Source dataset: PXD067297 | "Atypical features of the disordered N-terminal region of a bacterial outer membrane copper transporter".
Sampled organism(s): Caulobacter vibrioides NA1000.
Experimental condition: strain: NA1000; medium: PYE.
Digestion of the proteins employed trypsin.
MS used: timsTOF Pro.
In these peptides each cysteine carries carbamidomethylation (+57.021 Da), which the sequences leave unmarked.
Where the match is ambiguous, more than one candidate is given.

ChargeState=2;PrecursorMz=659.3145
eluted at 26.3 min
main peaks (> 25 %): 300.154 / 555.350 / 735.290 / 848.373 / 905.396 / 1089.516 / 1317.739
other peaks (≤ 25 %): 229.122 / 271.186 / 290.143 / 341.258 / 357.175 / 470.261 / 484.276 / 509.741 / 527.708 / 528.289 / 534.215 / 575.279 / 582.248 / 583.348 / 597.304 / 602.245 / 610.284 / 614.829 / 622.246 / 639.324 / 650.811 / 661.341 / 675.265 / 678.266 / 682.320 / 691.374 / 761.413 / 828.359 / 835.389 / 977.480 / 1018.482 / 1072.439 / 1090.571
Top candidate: VEALGLGGSEDDR
Confidence: 0.99
Other possibilities: none
Share of listed intensity explained: 61% | Protein match: Methane oxygenase, PmoA family (CCNA_01600, A0A0H3C711) | Residues: 181-193 | Measured neutral mass: 1316.614 Da | Order not fixed by the main ion series: V1-E2, G8-S9, E10-D11, D12-R13
Peak labels:
735.29: y7
905.40: y9
1089.52: y11
300.15: b3
848.37: y8
555.35: a6
1018.48: y10
470.26: b5
583.35: b6
678.27: y6
534.22: y4
509.74: y10++
290.14: y2
229.12: b2
650.81: parent-NH3++